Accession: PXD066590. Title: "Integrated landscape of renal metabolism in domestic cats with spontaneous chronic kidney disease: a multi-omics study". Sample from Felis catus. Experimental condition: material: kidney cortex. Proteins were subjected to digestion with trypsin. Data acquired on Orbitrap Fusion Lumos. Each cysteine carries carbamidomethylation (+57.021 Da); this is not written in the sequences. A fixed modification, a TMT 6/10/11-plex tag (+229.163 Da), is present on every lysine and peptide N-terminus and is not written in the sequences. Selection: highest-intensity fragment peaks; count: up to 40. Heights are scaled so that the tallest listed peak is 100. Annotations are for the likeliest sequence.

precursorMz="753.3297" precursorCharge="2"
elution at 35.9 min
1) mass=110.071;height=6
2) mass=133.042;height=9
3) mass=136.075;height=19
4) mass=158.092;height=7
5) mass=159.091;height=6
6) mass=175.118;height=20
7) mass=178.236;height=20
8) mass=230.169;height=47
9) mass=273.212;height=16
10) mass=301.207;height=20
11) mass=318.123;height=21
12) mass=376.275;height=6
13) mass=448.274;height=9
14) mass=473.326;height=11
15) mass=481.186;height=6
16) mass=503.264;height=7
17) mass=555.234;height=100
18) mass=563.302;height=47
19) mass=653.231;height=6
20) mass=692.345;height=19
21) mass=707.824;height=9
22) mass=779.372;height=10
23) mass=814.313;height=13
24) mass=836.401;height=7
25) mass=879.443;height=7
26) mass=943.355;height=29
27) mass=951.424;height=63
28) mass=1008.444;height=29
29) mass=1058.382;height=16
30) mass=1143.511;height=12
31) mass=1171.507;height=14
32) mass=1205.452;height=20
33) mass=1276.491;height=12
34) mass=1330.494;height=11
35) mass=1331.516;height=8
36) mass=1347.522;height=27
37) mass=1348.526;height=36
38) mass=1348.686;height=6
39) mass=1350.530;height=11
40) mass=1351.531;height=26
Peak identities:
- y4, 555.234
- b7, 951.424
- tag ion, 230.169
- b3, 563.302
- y8, 943.355
- b8, 1008.444
- y2-NH3, 318.123
- y1, 175.118
- y10, 1205.452
- b1, 301.207
- b4, 692.345
- imm(Y), 136.075
- a1, 273.212
- y9, 1058.382
- b9, 1171.507
- y7, 814.313
- a9, 1143.511
- b5, 779.372
- b2, 448.274
- imm(C(cam)), 133.042
- b6, 836.401
- y1-NH3, 158.092
- y3-NH3, 481.186
- y5-NH3, 653.231
Best hit: AFDESGDGYCR
Assignment confidence: 99%
PTMs: only the fixed ones; Formula: C60[13C]4H93N16[15N]O23S; Error: -0.5 ppm; Matched intensity: 73%; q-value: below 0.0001; Source protein: Fatty acid synthase (FASN, A0ABI7YDG3); Precursor neutral mass: 1504.645 Da; Order taken from the database: none